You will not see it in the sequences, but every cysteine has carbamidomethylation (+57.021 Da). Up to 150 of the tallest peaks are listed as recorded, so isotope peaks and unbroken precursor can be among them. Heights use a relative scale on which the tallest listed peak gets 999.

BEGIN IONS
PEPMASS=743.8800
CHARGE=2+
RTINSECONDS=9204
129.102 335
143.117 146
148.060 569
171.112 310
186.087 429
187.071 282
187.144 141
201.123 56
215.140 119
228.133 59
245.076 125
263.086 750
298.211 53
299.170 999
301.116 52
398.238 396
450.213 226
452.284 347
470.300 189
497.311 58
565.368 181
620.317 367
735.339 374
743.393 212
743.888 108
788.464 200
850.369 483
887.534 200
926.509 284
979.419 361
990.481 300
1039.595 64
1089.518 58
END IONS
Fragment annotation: 148.060 -> y_1 +E, 263.086 -> y_2 +D, 1089.518 -> y_9, 171.112 -> b_2 +VA, 299.170 -> b_3 +Q, 398.238 -> b_4 +V, 497.311 -> b_5 +V, 926.509 -> b_8 +KDW, 1039.595 -> b_9 +I, 245.076 -> y_2-H2O, 143.117 -> a_2, 186.087 -> internal NA, 187.071 -> internal AD, 228.133 -> internal QV
First choice: VAQVVKDWINADE
Probability correct: 0.99
Calculated monoisotopic mass: 1485.7464 Da | Error: -0.6 ppm | Matched intensity: 51% | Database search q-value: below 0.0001 | From protein: Flagellar M-ring protein (fliF, Q88ET4) | Protein positions: 580-592 | Protein's organism: Pseudomonas putida | Residues the ladder does not order: V1-A2, K6-W8, N10-A11

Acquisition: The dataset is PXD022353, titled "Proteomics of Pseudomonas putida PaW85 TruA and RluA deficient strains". The sample is from Pseudomonas putida KT2440. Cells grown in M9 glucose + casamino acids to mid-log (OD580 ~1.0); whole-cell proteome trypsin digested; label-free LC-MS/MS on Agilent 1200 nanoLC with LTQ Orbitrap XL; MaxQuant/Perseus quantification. Sample conditions: strain: PaW85 (KT2440 isogenic); material: whole cells; genotype: wild type; medium: M9 glucose + casamino acids; time: mid-log phase. The digest was prepared with trypsin. The data come from LTQ Orbitrap XL.